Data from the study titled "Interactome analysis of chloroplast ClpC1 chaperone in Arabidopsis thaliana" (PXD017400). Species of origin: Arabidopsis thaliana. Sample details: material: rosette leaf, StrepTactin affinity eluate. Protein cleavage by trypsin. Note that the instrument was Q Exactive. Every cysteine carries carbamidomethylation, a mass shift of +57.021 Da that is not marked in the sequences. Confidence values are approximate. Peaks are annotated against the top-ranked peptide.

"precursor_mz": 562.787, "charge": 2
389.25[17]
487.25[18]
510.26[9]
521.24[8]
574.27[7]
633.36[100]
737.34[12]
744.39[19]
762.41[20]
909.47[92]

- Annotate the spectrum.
  389.25 y3 +IEK, 633.36 y5 +PF, 762.41 y6 +E, 909.47 y7 +F, 744.39 y6-H2O, 510.26 y8-H2O^2

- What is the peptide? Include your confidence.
  SQFEPFIEK - 99%

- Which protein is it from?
  mitogen-activated protein kinase kinase kinase (AT9943_LOCUS8293, A0A7G2ECS2), residues 609 to 617; number of other genes with the same peptide: 4.

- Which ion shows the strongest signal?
  The ion y5 gives the peak at m/z 633.36; it corresponds to the last 5 residues (PFIEK), charge 1+.